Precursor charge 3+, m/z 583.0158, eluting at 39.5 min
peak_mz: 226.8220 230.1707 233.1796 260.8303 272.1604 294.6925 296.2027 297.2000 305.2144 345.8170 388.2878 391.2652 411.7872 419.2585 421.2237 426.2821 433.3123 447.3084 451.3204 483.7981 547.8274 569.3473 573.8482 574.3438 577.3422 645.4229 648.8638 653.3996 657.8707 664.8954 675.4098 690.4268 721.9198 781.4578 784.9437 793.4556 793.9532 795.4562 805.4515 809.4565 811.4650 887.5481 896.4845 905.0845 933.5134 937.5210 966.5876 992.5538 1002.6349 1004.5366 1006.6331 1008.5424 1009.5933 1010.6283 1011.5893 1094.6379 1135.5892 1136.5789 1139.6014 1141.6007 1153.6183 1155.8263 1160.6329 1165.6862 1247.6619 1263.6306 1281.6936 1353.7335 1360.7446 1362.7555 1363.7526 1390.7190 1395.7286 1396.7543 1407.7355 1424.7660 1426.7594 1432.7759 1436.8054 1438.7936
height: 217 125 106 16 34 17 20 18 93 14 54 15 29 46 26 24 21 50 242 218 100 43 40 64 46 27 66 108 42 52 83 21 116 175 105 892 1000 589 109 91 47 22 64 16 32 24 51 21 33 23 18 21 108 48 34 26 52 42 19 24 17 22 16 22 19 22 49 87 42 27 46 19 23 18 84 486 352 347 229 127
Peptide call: (+304.21)-NK(+304.21)DQAMK(+304.21) - high
Molecular formula: C57[13C]21H134N14[15N]6O21S | Explained intensity: 18% | Bond coverage: 6 of 6 | Neutral mass: 1746.026 Da | Residues whose order the peaks leave open: none
Ion assignments:
| m/z | ion |
|---|---|
| 305.2144 | tag ion |
| 391.2652 | a1 |
| 419.2585 | b1 |
| 426.2821 | b2++ |
| 433.3123 | y1-H2O |
| 451.3204 | y1 |
| 483.7981 | b3++ |
| 547.8274 | b4++ |
| 574.3438 | b5-H2O++ |
| 577.3422 | parent-NH3+++ |
| 648.8638 | b6++ |
| 653.3996 | y3 |
| 664.8954 | y6++ |
| 781.4578 | y4 |
| 896.4845 | y5 |
| 966.5876 | b3 |
| 1094.6379 | b4 |
| 1165.6862 | b5 |

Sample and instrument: The protein sample was treated with trypsin for digestion. For these measurements the instrument was Orbitrap Fusion Lumos.